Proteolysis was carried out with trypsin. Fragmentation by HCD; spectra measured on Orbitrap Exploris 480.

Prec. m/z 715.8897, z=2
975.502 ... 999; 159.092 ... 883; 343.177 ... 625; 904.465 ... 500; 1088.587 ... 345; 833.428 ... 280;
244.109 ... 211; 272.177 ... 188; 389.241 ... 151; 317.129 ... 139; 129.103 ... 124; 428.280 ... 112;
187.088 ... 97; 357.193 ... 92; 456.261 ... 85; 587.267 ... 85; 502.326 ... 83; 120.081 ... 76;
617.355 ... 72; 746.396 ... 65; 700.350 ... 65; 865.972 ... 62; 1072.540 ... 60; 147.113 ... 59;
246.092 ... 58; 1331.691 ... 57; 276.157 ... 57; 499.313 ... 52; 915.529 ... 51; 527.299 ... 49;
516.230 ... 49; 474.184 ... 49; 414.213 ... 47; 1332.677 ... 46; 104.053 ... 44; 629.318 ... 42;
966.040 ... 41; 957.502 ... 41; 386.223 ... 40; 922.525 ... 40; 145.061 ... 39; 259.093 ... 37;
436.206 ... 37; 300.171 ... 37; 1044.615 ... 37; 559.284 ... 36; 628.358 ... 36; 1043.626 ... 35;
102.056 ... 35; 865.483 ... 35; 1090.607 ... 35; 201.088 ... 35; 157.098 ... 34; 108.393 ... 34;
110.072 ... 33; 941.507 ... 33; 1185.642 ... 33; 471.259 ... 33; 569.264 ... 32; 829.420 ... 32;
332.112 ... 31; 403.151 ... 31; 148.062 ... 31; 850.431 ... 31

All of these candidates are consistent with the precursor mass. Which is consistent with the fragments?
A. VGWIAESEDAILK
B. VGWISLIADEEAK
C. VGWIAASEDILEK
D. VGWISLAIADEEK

C, sequence VGWIAASEDILEK. Matched b and y fragment ions: 9 for A, 7 for B, 15 for C and 8 for D.

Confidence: probable, 90%
Assignments: 975.502 = y9+, 159.092 = imm(W), 343.177 = b3+, 904.465 = y8+, 1088.587 = y10+, 833.428 = y7+, 244.109 = GW internal, 272.177 = WI-CO internal, 389.241 = y3+, 129.103 = a2+, 357.193 = GWI internal, 456.261 = b4+, 502.326 = y4+, 617.355 = y5+, 746.396 = y6+, 147.113 = y1+, 1331.691 = y12+, 276.157 = y2+, 527.299 = b5+, 629.318 = y11-NH3++, 300.171 = WI internal, 102.056 = imm(E), 157.098 = b2+, 332.112 = SED internal, 403.151 = ASED internal